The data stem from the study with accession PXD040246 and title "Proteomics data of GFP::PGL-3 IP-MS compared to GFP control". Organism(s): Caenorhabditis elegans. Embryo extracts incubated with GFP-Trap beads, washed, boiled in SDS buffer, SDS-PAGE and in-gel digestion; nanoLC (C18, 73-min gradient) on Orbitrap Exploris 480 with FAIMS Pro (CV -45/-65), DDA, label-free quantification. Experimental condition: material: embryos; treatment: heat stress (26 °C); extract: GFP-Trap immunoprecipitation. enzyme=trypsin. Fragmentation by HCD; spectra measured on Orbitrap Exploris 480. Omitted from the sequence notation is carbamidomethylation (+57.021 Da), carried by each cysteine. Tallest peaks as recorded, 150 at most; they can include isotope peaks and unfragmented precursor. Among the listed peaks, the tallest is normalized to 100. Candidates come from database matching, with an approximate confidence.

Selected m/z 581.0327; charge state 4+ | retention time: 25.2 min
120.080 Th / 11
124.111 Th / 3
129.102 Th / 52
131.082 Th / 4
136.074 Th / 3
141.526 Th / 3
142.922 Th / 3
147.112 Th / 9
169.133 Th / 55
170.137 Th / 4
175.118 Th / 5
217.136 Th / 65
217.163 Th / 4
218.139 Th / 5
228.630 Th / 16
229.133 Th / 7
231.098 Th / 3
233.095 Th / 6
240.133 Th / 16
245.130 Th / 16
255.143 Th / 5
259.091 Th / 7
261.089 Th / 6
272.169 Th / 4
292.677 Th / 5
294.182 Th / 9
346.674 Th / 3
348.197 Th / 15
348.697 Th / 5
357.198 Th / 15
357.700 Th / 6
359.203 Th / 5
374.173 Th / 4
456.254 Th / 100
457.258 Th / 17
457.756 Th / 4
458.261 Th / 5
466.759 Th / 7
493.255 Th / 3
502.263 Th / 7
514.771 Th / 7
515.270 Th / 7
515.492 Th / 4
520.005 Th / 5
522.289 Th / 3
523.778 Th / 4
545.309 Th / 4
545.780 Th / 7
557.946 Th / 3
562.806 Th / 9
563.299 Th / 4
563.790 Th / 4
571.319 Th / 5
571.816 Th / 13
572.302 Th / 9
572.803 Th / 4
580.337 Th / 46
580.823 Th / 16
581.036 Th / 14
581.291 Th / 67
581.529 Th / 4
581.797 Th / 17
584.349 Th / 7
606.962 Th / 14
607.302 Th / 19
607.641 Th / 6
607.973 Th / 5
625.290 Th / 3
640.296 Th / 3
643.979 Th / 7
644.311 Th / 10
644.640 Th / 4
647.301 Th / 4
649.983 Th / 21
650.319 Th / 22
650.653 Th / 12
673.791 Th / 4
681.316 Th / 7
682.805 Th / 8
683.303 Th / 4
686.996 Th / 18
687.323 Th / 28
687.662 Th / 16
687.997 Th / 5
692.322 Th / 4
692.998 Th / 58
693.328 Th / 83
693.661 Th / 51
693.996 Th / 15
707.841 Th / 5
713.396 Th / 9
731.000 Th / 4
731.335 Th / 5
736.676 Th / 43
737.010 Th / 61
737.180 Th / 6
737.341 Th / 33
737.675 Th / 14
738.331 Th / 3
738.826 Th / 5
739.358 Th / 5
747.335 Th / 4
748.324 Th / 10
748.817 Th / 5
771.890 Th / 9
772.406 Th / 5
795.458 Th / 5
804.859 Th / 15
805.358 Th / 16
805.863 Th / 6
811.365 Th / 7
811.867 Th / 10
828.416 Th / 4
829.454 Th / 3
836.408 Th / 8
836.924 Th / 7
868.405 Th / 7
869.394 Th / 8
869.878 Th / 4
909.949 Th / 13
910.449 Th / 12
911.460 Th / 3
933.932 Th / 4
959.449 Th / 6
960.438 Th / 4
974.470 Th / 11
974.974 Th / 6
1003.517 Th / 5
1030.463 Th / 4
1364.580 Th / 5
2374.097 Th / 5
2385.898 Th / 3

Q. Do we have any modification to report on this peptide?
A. None.

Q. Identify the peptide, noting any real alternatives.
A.
#1 LMEEFEKDRDVTDEKPSPR: firm

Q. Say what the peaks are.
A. 175.118 [y1+]; 272.169 [y2+]; 359.203 [y3+]; 456.254 [y4+]; 228.630 [y4++]; 584.349 [y5+]; 292.677 [y5++]; 713.396 [y6+]; 357.198 [y6++]; 828.416 [y7+]; 514.771 [y9++]; 707.841 [y12++]; 771.890 [y13++]; 836.408 [y14++]; 557.946 [y14+++]; 909.949 [y15++]; 606.962 [y15+++]; 974.470 [y16++]; 649.983 [y16+++]; 692.998 [y17+++]; 736.676 [y18+++]; 245.130 [b2+]; 374.173 [b3+]; 804.859 [b13++]; 255.143 [y2-NH3+]; 348.197 [y6-H2O++]; 1030.463 [y17-NH3++]; 738.331 [b12-H2O++]; 738.826 [b12-NH3++]; 217.136 [a2+]; 231.098 [int. EE-CO]; 233.095 [int. ME-CO]; 259.091 [int. EE]; 261.089 [int. ME]; 120.080 [imm(F)]; 218.139 [a2+ isotope]; 229.133 [y4++ isotope]; 348.697 [y6-H2O++ isotope]; 357.700 [y6++ isotope]; 457.258 [y4+ isotope]; 458.261 [y4+ 2nd isotope]; 515.270 [y9++ isotope]; 607.302 [y15+++ isotope]; 607.641 [y15+++ 2nd isotope]; 607.973 [y15+++ 3rd isotope]; 650.319 [y16+++ isotope]; 650.653 [y16+++ 2nd isotope]; 693.328 [y17+++ isotope]; 693.661 [y17+++ 2nd isotope]; 693.996 [y17+++ 3rd isotope]; 737.010 [y18+++ isotope]; 737.341 [y18+++ 2nd isotope]; 737.675 [y18+++ 3rd isotope]; 805.358 [b13++ isotope]; 805.863 [b13++ 2nd isotope]; 910.449 [y15++ isotope]; 974.974 [y16++ isotope]

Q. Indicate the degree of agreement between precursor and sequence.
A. The calculated m/z is 581.0324, so the error is +0.5 ppm.